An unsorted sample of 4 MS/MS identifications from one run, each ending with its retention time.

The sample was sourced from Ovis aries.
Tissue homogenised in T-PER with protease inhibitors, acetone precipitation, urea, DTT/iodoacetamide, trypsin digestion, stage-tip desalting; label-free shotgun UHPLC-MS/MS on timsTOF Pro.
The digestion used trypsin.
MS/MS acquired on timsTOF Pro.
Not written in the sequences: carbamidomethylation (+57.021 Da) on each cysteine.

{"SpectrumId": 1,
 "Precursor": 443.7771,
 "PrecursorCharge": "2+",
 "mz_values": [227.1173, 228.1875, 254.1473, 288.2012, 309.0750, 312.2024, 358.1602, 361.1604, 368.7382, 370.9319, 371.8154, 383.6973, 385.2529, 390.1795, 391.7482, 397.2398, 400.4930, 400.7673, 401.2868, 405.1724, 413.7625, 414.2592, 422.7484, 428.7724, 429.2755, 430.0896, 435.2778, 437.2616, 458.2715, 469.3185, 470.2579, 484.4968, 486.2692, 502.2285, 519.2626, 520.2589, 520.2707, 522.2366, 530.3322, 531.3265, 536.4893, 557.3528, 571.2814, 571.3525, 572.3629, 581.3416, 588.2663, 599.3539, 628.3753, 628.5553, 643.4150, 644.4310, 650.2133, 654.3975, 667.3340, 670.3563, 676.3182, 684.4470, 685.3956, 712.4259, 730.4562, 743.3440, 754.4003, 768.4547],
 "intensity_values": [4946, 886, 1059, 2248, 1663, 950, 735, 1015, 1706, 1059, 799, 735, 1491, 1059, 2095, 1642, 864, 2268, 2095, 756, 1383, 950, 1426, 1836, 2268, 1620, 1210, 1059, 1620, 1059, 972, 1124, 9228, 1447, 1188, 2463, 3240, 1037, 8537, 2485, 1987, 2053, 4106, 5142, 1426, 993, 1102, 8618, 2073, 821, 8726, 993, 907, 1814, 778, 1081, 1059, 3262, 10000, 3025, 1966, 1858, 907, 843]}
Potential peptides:
1) SRIEILR | almost certain
Fragment ions: b2-NH3+ 227.1173 | y2+ 288.2012 | y6-NH3++ 391.7482 | y3+ 401.2868 | a4+ 458.2715 | b4+ 486.2692 | y4+ 530.3322 | b5-H2O+ 581.3416 | b5+ 599.3539 | y5+ 643.4150 | b6+ 712.4259
Retention time: 13.9 min

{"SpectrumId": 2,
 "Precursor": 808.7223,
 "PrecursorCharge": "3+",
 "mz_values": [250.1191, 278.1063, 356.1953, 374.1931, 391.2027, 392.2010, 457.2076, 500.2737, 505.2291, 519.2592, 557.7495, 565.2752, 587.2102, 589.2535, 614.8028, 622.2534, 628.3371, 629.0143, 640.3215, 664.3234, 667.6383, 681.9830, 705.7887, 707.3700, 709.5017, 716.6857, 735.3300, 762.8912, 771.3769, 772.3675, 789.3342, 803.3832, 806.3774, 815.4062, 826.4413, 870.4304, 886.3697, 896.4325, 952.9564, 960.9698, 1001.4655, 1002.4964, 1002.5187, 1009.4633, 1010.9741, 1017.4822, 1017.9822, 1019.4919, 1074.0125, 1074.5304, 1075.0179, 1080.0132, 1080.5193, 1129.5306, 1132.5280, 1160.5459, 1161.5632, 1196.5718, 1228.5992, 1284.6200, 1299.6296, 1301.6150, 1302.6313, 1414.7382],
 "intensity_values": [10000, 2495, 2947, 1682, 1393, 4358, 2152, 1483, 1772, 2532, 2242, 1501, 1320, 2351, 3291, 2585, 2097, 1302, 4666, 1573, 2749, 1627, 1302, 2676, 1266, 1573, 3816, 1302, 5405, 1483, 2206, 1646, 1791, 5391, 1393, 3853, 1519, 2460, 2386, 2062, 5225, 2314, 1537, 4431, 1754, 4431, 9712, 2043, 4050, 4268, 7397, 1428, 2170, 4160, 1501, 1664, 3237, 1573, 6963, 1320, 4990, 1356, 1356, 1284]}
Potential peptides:
1) NYINQYSEIAVQMVMHMQPK | almost certain
Fragment ions: a2+ 250.1191 | INQ internal 356.1953 | b3+ 391.2027 | YINQ internal 519.2592 | y9++ 565.2752 | y10++ 614.8028 | y5+ 640.3215 | y6+ 771.3769 | y14-NH3++ 806.3774 | y7+ 870.4304 | y15++ 896.4325 | y8+ 1001.4655 | y17++ 1017.4822 | b17-H2O++ 1017.9822 | y18++ 1074.0125 | y9+ 1129.5306 | b10+ 1196.5718 | y10+ 1228.5992 | y11+ 1299.6296
Retention time: 50.3 min

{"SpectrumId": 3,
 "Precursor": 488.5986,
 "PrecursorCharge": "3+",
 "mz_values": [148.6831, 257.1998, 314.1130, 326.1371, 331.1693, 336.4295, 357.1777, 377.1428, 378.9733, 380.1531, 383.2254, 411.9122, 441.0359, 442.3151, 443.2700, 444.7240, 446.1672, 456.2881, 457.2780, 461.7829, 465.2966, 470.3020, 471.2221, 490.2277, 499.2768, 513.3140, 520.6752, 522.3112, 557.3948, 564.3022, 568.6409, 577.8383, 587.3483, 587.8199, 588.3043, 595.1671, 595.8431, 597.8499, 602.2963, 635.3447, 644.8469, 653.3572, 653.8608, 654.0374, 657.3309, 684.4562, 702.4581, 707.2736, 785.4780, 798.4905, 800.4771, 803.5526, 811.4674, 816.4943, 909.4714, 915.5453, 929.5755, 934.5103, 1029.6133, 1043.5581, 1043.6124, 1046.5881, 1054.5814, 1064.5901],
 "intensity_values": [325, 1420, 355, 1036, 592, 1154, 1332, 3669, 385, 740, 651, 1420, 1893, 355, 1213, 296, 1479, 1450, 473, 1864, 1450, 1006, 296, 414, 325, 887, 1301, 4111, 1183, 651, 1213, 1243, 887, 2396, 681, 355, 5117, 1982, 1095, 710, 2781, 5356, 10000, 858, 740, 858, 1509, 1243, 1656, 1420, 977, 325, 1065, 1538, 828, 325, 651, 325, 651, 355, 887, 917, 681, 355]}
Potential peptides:
1) GTDFNLNELKGKK | almost certain
Fragment ions: LNE internal 357.1777 | DFN internal 377.1428 | y4-H2O+ 442.3151 | y8-H2O++ 456.2881 | y8++ 465.2966 | DFNL internal 490.2277 | y9-H2O++ 513.3140 | y9++ 522.3112 | y10++ 595.8431 | y11-NH3++ 644.8469 | y11++ 653.3572 | y6+ 702.4581 | y7-H2O+ 798.4905 | y7+ 816.4943 | y8+ 929.5755 | y9+ 1043.6124
Retention time: 17.2 min

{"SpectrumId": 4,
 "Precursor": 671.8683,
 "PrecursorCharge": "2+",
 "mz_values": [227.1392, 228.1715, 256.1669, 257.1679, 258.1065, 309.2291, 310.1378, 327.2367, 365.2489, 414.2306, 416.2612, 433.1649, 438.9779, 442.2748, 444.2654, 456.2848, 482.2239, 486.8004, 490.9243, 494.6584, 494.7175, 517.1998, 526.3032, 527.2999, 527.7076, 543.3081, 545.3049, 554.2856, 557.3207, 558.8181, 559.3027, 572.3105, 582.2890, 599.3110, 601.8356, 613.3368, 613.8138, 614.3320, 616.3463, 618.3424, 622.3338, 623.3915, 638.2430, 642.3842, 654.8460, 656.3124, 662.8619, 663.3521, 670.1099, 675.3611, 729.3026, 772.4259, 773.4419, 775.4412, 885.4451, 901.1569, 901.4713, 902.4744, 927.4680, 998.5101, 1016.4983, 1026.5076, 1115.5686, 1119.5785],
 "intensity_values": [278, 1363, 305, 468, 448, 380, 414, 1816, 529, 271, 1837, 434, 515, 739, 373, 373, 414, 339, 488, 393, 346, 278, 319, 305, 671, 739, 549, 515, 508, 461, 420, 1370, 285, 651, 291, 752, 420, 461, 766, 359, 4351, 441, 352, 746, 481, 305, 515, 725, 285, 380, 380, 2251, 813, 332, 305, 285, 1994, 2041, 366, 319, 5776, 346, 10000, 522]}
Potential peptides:
1) VKVDEVGAEALGR | almost certain
Fragment ions: b2+ 228.1715 | GAE internal 258.1065 | b3-H2O+ 309.2291 | b3+ 327.2367 | y4+ 416.2612 | b4+ 442.2748 | y5-H2O+ 527.2999 | y5+ 545.3049 | b5-NH3+ 554.2856 | y6-NH3+ 599.3110 | y12-H2O++ 613.3368 | y12-NH3++ 613.8138 | y6+ 616.3463 | y12++ 622.3338 | prec-H2O++ 662.8619 | prec-NH3++ 663.3521 | y8+ 772.4259 | y9+ 901.4713 | y9+ isotope 902.4744 | b9+ 927.4680 | b10+ 998.5101 | y10+ 1016.4983 | y11+ 1115.5686
Retention time: 18.9 min